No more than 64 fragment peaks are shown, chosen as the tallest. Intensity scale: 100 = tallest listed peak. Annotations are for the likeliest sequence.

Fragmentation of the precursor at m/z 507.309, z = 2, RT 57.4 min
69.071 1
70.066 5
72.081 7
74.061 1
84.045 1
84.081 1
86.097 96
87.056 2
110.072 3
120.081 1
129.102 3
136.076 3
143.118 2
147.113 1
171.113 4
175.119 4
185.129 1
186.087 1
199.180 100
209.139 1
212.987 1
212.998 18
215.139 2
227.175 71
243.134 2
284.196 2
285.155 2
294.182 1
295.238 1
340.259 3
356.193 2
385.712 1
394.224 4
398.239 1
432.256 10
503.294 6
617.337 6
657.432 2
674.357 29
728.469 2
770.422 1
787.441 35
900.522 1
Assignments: 175.119 y1, 432.256 y4, 503.294 y5, 617.337 y6, 674.357 y7, 787.441 y8, 394.224 y8++, 900.522 y9, 227.175 b2, 340.259 b3, 385.712 y8-NH3++, 199.180 a2, 143.118 int IG-CO, 171.113 int IG, 186.087 int NA, 284.196 int IIG, 285.155 int IGN, 356.193 int IGNA, 398.239 int IIGN, 86.097 imm L/I, 87.056 imm N
Proposed peptide: IIIGNAGSLR [99%]
Theoretical neutral mass: 1012.6029 Da; Matched intensity: 86%; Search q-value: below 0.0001; Protein match: Vacuolar protein (CNAG_01314, J9VKQ6); Taxon: Cryptococcus neoformans; Stretches of unproven order: G7-L9

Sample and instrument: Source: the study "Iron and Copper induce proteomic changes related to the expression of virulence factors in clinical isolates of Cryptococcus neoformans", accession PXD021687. Species: Cryptococcus neoformans VNI. Digestion was done with trypsin. The instrument used was Q Exactive HF.